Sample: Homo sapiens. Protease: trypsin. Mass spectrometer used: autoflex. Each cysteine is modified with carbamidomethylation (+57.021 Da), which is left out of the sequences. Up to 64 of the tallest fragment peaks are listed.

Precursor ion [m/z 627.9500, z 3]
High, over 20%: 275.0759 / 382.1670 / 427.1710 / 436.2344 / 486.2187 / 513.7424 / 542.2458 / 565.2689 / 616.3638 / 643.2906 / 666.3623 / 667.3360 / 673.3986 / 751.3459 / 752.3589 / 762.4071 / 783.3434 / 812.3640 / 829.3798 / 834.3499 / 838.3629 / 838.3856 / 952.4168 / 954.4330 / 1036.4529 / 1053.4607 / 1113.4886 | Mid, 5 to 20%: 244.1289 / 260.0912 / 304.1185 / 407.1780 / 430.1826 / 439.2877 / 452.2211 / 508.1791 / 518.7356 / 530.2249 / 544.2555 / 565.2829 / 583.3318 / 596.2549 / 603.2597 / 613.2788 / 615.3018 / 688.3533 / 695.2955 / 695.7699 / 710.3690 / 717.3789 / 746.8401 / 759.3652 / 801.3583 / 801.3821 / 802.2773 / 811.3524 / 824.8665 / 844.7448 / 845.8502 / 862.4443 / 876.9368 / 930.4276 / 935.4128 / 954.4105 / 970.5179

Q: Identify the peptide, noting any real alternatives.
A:
1) AHFWTWTNSWENFR	0.99

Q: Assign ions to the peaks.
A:
436.2344 → y3
565.2689 → y4
751.3459 → y5
838.3856 → y6
952.4168 → y7
1053.4607 → y8
542.2458 → b4
643.2906 → b5
829.3798 → b6
930.4276 → b7
935.4128 → y7-NH3
1036.4529 → y8-NH3
518.7356 → y8-NH3 2+
811.3524 → b6-H2O
513.7424 → b8-H2O 2+
1113.4886 → b9-H2O
845.8502 → b13-NH3 2+
615.3018 → a5
801.3821 → a6

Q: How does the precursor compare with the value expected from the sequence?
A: theoretical_mz=627.9534; error=-5.4 ppm.